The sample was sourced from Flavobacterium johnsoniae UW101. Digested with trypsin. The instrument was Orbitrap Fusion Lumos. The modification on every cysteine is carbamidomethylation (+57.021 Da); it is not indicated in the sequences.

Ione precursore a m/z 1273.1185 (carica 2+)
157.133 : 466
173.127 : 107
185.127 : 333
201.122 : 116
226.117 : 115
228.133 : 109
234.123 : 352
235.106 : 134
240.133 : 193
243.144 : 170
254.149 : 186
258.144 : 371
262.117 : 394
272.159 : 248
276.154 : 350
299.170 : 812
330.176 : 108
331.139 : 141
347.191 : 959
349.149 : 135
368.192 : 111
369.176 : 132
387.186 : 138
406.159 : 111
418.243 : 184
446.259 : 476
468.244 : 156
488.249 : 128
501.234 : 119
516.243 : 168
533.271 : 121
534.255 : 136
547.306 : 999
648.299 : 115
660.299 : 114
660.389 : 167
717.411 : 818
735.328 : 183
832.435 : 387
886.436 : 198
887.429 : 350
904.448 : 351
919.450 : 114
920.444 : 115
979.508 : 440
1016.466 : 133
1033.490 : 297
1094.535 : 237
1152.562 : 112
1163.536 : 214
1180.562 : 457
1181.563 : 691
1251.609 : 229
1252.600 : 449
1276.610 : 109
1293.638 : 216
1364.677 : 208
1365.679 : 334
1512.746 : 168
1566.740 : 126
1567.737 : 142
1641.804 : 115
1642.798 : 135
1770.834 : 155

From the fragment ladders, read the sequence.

The precursor at m/z 1273.1185 with charge 2+ has a neutral mass of 2544.222 Da.

y series, reading in from the C-terminus, initial value water plus a proton (19.018):
y2 276.154: +257.136 = a gap that fits A + W, or E + K, or R + T (order open)
y3 347.191: +71.037 = A
y4 446.259: +99.068 = V
y5 547.306: +101.047 = T
y6 660.389: +113.083 = L/I
y7 717.411: +57.022 = G
y8 832.435: +115.024 = maybe D
y9 979.508: +147.073 = F
y10 1094.535: +115.027 = D
y11 1181.563: +87.028 = S
y12 1252.600: +71.037 = A
y13 1365.679: +113.079 = L/I
y14 1512.746: +147.067 = F
y15 1641.804: +129.058 = E
y16 1770.834: +129.030 = E
Taking the last y ion from MH+ leaves 774.40 = an unassigned stretch

b ladder, read from the N-terminal end, beginning with a proton (1.007):
b2 185.127: +184.120 = a gap that fits A + L/I (order open)
b3 299.170: +114.043 = N
b5 533.271: +234.101 = a gap that fits A + Y, or F + S, or H + P (order open)
b? 904.448: +371.177 = an unassigned stretch
b? 1033.490: +129.042 = E
b? 1180.562: +147.072 = F
b? 1293.638: +113.076 = L/I
b? 1364.677: +71.039 = A
b? 1566.740: +202.063 = a gap that fits A + M, or D + S (order open)

b 533.271 plus y 1770.834 differs from the neutral mass plus two protons by 242.13 = a gap that fits E + L/I, or K + N (order open)

What the steps support is {184.120}N{234.101}{242.13}EEFLASDF{115.024}GLTVA{257.136}; they leave the rest open. Each L may be isoleucine.

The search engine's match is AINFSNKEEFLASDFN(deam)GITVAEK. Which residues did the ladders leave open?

The gap of 184.120 is AI, calculated 184.121.
The gap of 234.101 is FS, calculated 234.100.
The gap of 242.13 is NK, calculated 242.138.
The gap of 115.024 is N(deam), calculated 115.027.
The gap of 257.136 is EK, calculated 257.138.
The whole peptide comes to 2544.238 Da, against 2544.222 measured.

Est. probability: 98%
Fragment assignments:
- y5, 547.31
- y3, 347.19
- y7, 717.41
- b3, 299.17
- y11, 1181.56
- y4, 446.26
- a2, 157.13
- b10, 1180.56
- y12, 1252.60
- y9, 979.51
- internal-NF, 262.12
- y8, 832.44
- y2-H2O, 258.14
- internal-NF-CO, 234.12
- b8, 904.45
- b8-NH3, 887.43
- y2, 276.15
- y13, 1365.68
- b2, 185.13
- b9, 1033.49
- internal-LAS, 272.16
- y10, 1094.54
- b11, 1293.64
- b10-NH3, 1163.54
- b12, 1364.68
- b8-H2O, 886.44
- internal-LAS-H2O, 254.15
- internal-NK, 243.14
- y14, 1512.75
- b5-NH3, 516.24
- y6, 660.39
- y16, 1770.83
- b14 M+1, 1567.74
- internal-NFS-H2O, 331.14
- internal-KEE, 387.19
- internal-KEEF, 534.26
- y15 M+1, 1642.80
- internal-NFS, 349.15
- internal-FS, 235.11
- b9-NH3, 1016.47
- internal-KEE-H2O, 369.18
- b14, 1566.74
- b5, 533.27
- internal-TV, 201.12
- y15, 1641.80
- a10, 1152.56
- internal-EEF, 406.16
- b11-NH3, 1276.61
- internal-IN, 228.13
- internal-SNK, 330.18
- internal-TV-CO, 173.13